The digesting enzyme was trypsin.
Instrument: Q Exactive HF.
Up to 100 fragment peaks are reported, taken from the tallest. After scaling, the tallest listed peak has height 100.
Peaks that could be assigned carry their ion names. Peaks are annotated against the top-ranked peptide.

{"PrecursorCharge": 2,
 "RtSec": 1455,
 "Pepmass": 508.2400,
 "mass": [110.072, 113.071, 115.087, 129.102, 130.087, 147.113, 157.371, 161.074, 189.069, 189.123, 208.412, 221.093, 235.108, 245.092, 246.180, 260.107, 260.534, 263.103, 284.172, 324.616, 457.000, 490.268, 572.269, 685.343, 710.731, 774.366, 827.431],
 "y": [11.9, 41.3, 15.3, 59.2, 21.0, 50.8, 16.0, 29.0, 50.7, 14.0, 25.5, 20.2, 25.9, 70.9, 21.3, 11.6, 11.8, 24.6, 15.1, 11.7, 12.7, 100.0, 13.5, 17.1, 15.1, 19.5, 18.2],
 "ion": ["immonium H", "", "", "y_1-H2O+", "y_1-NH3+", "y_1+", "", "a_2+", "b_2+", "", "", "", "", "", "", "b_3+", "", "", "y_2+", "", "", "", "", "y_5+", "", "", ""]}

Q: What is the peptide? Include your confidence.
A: GMAALC(cam)QHK 90%